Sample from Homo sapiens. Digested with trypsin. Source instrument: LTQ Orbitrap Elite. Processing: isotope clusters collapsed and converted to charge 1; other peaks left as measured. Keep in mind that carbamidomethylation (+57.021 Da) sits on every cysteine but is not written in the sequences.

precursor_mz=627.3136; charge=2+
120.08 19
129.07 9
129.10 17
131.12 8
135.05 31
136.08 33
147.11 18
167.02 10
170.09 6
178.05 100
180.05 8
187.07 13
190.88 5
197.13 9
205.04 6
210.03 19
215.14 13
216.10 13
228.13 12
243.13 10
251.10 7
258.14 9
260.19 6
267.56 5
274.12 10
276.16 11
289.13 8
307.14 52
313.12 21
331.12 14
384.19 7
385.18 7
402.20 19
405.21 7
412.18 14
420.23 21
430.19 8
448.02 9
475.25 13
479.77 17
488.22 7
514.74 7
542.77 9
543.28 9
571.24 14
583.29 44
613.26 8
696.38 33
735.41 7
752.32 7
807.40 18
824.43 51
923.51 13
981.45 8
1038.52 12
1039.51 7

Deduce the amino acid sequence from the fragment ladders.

Neutral precursor mass: 1252.613 Da, from m/z 627.3136 at charge 2+.

Reading the y ions from the C-terminus, with water plus a proton (19.018) as the start:
y1 147.11: +128.09 = K
y2 307.14: +160.03 = C(+57.02)
y3 420.23: +113.09 = L/I
y4 583.29: +163.06 = Y
y5 696.38: +113.09 = L/I
y6 824.43: +128.05 = Q
y7 923.51: +99.08 = V
y8 1038.52: +115.01 = D
Subtract the last y ion from the whole peptide (MH+): 215.10 = a gap, perhaps N + T, or Q + S

Reading the b ions from the N-terminus, with a proton (1.007) as the start:
b 216.10: +215.09 = a gap, perhaps N + T, or Q + S
b 331.12: +115.02 = D
b 430.19: +99.07 = V

What the steps support is [215.09 Da]DVQLYLCK; they leave the rest open. Leu and Ile weigh the same, so both are written L.

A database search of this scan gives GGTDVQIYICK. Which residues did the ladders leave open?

GGT weighs 215.091, for the gap of 215.09.
The whole peptide comes to 1252.612 Da, against 1252.613 measured.

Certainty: 99%
Explained peaks: y1-H2O+ (129.10) | imm. Y (136.08) | y1+ (147.11) | b3+ (216.10) | int VQ (228.13) | y2-H2O+ (289.13) | y2+ (307.14) | b4-H2O+ (313.12) | b4+ (331.12) | a5+ (402.20) | int QIY (405.21) | b5-H2O+ (412.18) | y3+ (420.23) | b5+ (430.19) | y4+ (583.29) | y5+ (696.38) | y6-NH3+ (807.40) | y6+ (824.43) | y7+ (923.51) | y8+ (1038.52)